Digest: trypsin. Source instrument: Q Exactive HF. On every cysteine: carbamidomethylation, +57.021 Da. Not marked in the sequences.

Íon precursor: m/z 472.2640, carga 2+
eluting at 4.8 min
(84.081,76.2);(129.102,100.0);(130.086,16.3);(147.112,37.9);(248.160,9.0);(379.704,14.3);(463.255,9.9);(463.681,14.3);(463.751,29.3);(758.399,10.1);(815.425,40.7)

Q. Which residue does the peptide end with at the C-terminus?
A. K, that is, lysine.

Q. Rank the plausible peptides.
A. KGPNTPTTK, probability 99%

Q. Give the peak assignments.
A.
84.08 imm(K-NH3)
129.10 y1-H2O
130.09 y1-NH3
147.11 y1
248.16 y2
379.70 y7^2+
463.26 precursor-H2O^2+
463.75 precursor-NH3^2+
758.40 y7
815.43 y8

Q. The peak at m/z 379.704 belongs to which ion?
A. m/z 379.704 is labelled y7^2+, which refers to the last 7 residues (PNTPTTK), charge 2+.

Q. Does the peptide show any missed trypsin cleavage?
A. 1 skipped, after K1.

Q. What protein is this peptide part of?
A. adenosine kinase (A0A7M7T743), residues 82 to 90; number of other genes with the same peptide: 7.